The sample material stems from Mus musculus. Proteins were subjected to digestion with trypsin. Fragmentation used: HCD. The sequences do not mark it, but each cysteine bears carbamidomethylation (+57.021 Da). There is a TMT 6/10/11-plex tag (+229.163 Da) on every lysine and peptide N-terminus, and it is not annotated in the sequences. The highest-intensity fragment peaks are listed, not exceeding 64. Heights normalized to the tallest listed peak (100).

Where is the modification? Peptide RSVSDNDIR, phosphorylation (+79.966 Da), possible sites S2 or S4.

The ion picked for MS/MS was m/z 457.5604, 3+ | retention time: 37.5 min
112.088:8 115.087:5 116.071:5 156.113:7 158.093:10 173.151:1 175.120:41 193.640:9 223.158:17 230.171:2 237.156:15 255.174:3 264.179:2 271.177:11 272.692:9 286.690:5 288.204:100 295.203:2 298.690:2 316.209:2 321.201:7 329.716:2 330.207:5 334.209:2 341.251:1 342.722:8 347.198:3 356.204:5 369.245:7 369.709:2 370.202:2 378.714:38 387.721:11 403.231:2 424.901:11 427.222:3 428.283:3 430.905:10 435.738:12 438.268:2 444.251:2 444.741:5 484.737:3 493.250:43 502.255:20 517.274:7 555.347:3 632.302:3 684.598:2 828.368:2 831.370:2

It is S4, and not S2, that fits b2^2 at 237.156 and b3^2 at 286.690. The site is S4, and the peptide is written RSVS[+79.9663]DNDIR.

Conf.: very high, 99%
Fragment matches:
  288.204 y2
  493.250 b7-98^2
  175.120 y1
  378.714 b5-98^2
  237.156 b2^2
  435.738 b6-98^2
  424.901 p-98^3
  271.177 y2-17
  158.093 y1-17
  193.640 b1^2
  112.088 immonium R-17
  321.201 b4-98^2
  517.274 y4
  286.690 b3^2
  632.302 y5
  555.347 b3-17
  230.171 tag ion
  403.231 y3